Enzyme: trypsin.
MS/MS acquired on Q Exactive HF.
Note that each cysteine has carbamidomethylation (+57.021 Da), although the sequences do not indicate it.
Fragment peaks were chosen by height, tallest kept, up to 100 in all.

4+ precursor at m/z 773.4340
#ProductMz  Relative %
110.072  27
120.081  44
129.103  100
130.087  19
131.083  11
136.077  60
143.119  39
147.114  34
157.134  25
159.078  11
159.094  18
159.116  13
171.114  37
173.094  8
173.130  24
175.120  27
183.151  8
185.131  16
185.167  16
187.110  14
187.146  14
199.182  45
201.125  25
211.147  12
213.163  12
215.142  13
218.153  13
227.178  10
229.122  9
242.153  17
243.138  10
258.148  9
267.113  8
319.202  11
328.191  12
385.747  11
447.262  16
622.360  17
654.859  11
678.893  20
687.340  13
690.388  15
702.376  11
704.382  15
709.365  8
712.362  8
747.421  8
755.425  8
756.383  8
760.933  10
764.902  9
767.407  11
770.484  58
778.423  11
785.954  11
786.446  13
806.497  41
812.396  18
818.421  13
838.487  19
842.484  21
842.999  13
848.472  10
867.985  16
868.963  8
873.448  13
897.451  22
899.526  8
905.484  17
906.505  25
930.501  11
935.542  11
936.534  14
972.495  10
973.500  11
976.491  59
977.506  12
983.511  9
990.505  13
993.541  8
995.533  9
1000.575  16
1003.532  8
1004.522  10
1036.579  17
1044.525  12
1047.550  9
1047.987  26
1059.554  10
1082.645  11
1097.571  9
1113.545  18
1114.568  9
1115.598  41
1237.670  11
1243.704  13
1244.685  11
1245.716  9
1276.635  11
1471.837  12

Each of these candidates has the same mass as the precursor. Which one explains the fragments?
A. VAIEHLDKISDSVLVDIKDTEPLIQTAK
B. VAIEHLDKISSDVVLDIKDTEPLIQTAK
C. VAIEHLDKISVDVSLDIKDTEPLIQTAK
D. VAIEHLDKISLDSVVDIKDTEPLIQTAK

Pick A, VAIEHLDKISDSVLVDIKDTEPLIQTAK.

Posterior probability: 99%
Identified fragments: y1 147.114 | y2 218.153 | y3 319.202 | y4 447.262 | y7 770.484 | y7++ 385.747 | y8 899.526 | y9 1000.575 | y10 1115.598 | y11 1243.704 | y11++ 622.360 | y12++ 678.893 | y13 1471.837 | y14++ 785.954 | y15++ 842.484 | y17++ 935.542 | y19++ 1036.579 | y25+++ 936.534 | b2 171.114 | b7 778.423 | b8 906.505 | b12++ 654.859 | b13++ 704.382 | b14++ 760.933 | b16++ 867.985 | y1-H2O 129.103 | y1-NH3 130.087 | y2-NH3 201.125 | y10-H2O 1097.571 | a2 143.119 | int(LVD) 328.191 | imm(H) 110.072